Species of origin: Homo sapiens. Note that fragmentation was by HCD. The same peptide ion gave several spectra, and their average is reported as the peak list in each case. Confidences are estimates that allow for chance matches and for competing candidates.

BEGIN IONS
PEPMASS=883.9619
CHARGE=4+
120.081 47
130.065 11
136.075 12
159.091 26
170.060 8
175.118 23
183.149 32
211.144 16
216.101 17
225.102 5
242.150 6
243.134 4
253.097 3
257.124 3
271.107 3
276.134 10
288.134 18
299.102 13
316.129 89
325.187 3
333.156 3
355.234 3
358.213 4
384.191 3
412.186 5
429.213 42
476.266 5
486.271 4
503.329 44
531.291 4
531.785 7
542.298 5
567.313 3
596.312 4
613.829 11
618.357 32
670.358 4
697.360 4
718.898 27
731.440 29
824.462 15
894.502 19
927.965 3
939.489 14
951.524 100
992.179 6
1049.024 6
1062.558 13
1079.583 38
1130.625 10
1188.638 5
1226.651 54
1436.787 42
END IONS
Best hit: WELLQQM[Oxidation]NVDTRPINLEPIFQGYIDSLKR 99%
Mods: oxidation on M7
Formula: C159H250N42O47S
Theoretical neutral mass: 3531.8184 Da
Order not fixed by the main ion series: W1-E2, Q6-D10, T11-N15, L16-E17, P18-I19, S26-K28
Peak assignments:
ion	m/z
imm(F)	120.08
imm(Y)	136.08
imm(W)	159.09
y1	175.12
int. PI-28	183.15
int. PI	211.14
int. LQ	242.15
int. EL	243.13
int. QQ	257.12
int. FQ	276.13
a2	288.13
b2	316.13
int. PIN	325.19
int. FQG	333.16
int. LLQ	355.23
int. PIF	358.21
b3	429.21
y8^2	476.27
int. PIFQ	486.27
y4	503.33
y9-18^2	531.29
y9-17^2	531.79
b4	542.30
int. PINLE	567.31
y10^2	613.83
y5	618.36
b5	670.36
y12^2	718.90
y6	731.44
y7	894.50
b15^2	927.97
y8	951.52
b17^2	1049.02
y9-17	1062.56
y9	1079.58
y19^2	1130.63
y10	1226.65
y12	1436.79